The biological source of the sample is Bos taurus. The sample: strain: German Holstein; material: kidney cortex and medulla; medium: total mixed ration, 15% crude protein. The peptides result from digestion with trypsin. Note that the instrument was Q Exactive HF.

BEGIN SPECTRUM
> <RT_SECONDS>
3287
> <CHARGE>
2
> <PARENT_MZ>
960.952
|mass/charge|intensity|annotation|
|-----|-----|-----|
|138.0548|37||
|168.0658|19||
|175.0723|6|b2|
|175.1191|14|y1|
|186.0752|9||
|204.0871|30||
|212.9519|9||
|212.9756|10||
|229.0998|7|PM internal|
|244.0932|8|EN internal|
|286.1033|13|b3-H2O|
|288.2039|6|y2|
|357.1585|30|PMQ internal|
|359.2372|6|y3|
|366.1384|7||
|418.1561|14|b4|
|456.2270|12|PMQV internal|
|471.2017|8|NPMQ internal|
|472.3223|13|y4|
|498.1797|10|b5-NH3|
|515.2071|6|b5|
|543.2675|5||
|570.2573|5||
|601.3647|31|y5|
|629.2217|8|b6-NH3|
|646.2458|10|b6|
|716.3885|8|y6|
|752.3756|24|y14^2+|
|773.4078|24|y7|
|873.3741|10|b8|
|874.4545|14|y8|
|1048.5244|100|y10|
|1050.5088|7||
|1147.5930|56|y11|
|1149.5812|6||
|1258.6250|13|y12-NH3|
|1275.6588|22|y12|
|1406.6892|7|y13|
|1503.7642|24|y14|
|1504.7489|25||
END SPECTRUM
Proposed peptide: SSENPMQVSSTGN(deam)ELAIR [secure, 99%]
Mods: deamidation on N13
Monoisotopic mass: 1919.8895 Da
Backbone bonds with an ion: 14 of 17
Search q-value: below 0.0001
Protein match: Cubilin (CUBN, F1MKV7)
Position in protein: 1467-1484
Protein's organism: Bos taurus
Observed mass: 1919.889 Da